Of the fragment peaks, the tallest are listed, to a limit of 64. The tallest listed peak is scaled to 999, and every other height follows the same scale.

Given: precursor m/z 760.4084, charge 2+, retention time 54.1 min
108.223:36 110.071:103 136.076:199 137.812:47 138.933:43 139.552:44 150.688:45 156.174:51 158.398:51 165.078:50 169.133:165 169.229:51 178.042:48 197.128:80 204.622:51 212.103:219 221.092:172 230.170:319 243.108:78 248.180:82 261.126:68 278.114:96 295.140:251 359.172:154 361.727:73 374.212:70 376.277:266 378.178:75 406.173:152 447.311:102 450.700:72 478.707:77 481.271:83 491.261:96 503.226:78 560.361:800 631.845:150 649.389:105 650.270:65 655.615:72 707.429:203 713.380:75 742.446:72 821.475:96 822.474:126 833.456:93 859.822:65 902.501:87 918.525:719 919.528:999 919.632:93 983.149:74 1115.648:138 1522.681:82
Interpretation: YGGQPVPNFPSK[TMT6plex]
Chance of being right: 99%
Modifications: a TMT 6/10/11-plex tag on K12 | Formula: C68[13C]4H107N16[15N]O19 | Calculated mass: 1518.8034 Da | Precursor error: -0.7 ppm | Matched intensity: 44% | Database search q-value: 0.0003 | Protein match: Calponin-homology (CH) domain-containing protein (FLNA, A0ABI7VSR4) | Neutral mass: 1518.802 Da
Matched peaks: 136.08 [Imm-Y] | 221.09 [b2] | 230.17 [whole tag] | 243.11 [internal GGQ] | 278.11 [b3] | 359.17 [internal PNF] | 376.28 [y1] | 378.18 [a4] | 406.17 [b4] | 503.23 [b5] | 560.36 [y3] | 707.43 [y4] | 821.48 [y5] | 918.53 [y6]

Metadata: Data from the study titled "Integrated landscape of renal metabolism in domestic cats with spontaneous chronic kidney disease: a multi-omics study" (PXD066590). Source species: Felis catus. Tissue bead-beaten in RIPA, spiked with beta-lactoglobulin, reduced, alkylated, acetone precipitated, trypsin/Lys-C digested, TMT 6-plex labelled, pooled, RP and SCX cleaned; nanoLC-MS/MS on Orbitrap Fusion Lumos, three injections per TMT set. Experimental condition: material: kidney medulla. Proteins were proteolysed with trypsin. The measurements were made on Orbitrap Fusion Lumos.